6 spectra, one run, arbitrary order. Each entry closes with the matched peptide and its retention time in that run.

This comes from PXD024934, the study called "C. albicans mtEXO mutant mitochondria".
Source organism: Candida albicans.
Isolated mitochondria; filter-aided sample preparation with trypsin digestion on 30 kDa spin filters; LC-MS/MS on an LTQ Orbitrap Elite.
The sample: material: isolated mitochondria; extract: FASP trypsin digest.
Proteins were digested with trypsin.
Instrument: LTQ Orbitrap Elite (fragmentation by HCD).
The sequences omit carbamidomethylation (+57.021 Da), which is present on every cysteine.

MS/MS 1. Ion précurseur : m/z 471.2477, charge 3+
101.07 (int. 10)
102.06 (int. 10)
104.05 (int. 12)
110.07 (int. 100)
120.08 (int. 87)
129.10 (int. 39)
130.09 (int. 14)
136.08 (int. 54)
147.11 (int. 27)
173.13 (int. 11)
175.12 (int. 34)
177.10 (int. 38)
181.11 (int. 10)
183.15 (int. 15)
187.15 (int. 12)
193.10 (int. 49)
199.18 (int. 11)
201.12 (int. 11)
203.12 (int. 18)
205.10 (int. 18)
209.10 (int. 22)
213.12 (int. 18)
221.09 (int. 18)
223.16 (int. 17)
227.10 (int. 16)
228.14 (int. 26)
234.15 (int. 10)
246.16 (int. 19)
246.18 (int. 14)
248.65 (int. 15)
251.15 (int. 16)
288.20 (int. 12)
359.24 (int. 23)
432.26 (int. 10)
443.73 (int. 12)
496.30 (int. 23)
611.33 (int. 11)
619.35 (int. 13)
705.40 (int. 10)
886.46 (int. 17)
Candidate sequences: {"GFAHLGAFDHIAR": "99%"}
Ions assigned: 175.12: y_1 +R; 246.16: y_2 +A; 359.24: y_3 +I; 496.30: y_4 +H; 248.65: y_4++; 611.33: y_5 +D; 886.46: y_8 +GAF; 443.73: y_8++; 205.10: b_2 +GF; 177.10: a_2; 181.11: int(AH-CO); 209.10: int(AH); 223.16: int(HL-CO); 251.15: int(HL); 110.07: H immonium; 120.08: F immonium
tR = 69.8 min

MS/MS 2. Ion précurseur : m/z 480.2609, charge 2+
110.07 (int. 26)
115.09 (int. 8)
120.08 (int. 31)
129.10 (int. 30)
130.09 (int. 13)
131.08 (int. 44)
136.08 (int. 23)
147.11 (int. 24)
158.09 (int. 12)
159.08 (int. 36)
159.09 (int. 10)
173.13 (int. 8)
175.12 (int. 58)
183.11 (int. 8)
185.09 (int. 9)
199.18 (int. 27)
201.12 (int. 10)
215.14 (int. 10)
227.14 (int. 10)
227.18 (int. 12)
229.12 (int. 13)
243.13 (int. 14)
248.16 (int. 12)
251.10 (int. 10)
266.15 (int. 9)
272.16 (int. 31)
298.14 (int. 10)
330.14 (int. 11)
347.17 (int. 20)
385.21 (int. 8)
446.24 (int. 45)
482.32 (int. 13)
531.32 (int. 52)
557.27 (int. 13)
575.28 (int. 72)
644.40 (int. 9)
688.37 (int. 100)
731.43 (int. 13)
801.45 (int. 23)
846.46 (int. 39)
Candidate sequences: {"SAILEVGDR": "90%"}
Ions assigned: 175.12: y_1 +R; 347.17: y_3 +GD; 446.24: y_4 +V; 575.28: y_5 +E; 688.37: y_6 +L; 801.45: y_7 +I; 159.08: b_2 +SA; 272.16: b_3 +I; 158.09: y_1-NH3; 330.14: y_3-NH3; 557.27: y_5-H2O; 131.08: a_2; 199.18: int(IL-CO); 201.12: int(EV-CO); 215.14: int(LE-CO); 227.18: int(IL); 229.12: int(EV); 243.13: int(LE)
tR = 51.4 min

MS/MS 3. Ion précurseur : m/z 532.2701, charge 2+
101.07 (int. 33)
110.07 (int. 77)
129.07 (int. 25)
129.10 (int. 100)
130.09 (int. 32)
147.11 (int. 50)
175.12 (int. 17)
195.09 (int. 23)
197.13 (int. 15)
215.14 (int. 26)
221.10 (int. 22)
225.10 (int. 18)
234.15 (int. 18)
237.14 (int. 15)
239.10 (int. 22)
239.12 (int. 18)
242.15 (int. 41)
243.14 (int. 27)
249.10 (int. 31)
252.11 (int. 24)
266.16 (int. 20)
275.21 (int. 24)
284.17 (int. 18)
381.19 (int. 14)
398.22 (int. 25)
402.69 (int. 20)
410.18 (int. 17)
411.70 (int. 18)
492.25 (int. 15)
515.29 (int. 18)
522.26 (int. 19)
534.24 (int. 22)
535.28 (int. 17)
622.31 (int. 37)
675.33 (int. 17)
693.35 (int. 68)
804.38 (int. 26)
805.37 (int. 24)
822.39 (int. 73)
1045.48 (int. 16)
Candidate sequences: {"GAIEASHNHK": "99%"}
Ions assigned: 147.11: y_1 +K; 284.17: y_2 +H; 398.22: y_3 +N; 535.28: y_4 +H; 622.31: y_5 +S; 693.35: y_6 +A; 822.39: y_7 +E; 411.70: y_7++; 129.07: b_2 +GA; 242.15: b_3 +I; 129.10: y_1-H2O; 130.09: y_1-NH3; 266.16: y_2-H2O; 381.19: y_3-NH3; 675.33: y_6-H2O; 804.38: y_7-H2O; 805.37: y_7-NH3; 402.69: y_7-H2O++; 101.07: a_2; 215.14: int(IE-CO); 225.10: int(SH); 243.14: int(IE); 252.11: int(HN); 410.18: int(ASHN); 110.07: H immonium
tR = 20.5 min

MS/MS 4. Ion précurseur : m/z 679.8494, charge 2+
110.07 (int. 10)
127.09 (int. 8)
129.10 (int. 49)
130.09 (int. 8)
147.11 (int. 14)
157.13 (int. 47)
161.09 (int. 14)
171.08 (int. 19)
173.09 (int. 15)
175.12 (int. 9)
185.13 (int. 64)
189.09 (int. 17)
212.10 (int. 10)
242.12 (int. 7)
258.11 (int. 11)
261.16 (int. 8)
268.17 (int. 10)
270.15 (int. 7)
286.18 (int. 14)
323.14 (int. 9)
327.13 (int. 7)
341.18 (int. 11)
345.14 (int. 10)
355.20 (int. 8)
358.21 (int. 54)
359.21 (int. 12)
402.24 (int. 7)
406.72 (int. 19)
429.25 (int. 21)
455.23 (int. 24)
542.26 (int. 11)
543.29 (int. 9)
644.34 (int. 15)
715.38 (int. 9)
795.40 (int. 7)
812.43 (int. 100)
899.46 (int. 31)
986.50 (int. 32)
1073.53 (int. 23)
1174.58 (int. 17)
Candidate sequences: {"LATSSSPATNAPNK": "99%"}
Ions assigned: 147.11: y_1 +K; 261.16: y_2 +N; 358.21: y_3 +P; 429.25: y_4 +A; 543.29: y_5 +N; 644.34: y_6 +T; 715.38: y_7 +A; 812.43: y_8 +P; 406.72: y_8++; 899.46: y_9 +S; 986.50: y_10 +S; 1073.53: y_11 +S; 1174.58: y_12 +T; 185.13: b_2 +LA; 286.18: b_3 +T; 129.10: y_1-H2O; 130.09: y_1-NH3; 341.18: y_3-NH3; 795.40: y_8-NH3; 268.17: b_3-H2O; 355.20: b_4-H2O; 157.13: a_2; 161.09: int(TS-CO); 171.08: int(TS-H2O); 173.09: int(AT); 189.09: int(TS); 212.10: int(PN); 270.15: int(PAT); 455.23: int(PATNA)
tR = 24.3 min

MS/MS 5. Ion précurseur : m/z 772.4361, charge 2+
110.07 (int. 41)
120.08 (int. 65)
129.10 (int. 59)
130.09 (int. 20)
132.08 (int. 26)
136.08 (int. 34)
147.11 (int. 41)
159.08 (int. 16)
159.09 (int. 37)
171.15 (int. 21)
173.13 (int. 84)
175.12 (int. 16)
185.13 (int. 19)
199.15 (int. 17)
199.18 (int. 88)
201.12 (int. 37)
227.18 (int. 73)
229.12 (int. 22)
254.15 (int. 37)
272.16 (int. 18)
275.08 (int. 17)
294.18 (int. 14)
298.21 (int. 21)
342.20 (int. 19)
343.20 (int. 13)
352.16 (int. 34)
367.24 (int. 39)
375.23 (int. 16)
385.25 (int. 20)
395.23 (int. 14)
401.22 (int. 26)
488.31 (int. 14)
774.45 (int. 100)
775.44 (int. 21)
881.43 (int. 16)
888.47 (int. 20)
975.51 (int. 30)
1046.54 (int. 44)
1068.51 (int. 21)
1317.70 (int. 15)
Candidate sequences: {"LIASIASN[+0.9840]AVDIVEK": "95%"}
Ions assigned: 147.11: y_1 +K; 375.23: y_3 +VE; 488.31: y_4 +I; 888.47: y_8; 975.51: y_9 +S; 1046.54: y_10 +A; 1317.70: y_13 +ASI; 227.18: b_2 +LI; 298.21: b_3 +A; 385.25: b_4 +S; 129.10: y_1-H2O; 130.09: y_1-NH3; 367.24: b_4-H2O; 199.18: a_2; 254.15: int(IAS-H2O); 272.16: int(IAS); 342.20: int(IVE); 343.20: int(ASIA)
tR = 101.2 min

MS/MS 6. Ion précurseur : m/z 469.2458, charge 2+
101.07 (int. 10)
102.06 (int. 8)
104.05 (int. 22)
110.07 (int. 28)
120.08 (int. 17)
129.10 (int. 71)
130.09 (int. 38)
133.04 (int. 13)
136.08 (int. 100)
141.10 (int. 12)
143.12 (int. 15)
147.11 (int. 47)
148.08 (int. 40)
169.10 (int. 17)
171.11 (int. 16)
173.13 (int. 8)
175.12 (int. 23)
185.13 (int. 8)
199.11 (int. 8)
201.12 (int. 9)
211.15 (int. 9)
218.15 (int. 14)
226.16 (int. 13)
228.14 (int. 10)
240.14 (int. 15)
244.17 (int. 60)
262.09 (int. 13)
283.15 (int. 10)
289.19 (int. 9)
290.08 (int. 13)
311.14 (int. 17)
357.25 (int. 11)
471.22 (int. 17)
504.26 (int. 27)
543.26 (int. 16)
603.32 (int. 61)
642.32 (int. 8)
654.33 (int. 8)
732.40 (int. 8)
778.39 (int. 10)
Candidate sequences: {"CELYKPK": "85%"}
Ions assigned: 147.11: y_1 +K; 244.17: y_2 +P; 290.08: b_2 +CE; 129.10: y_1-H2O; 130.09: y_1-NH3; 226.16: y_2-H2O; 133.04: a_1; 262.09: a_2; 102.06: E immonium; 136.08: Y immonium
tR = 32.9 min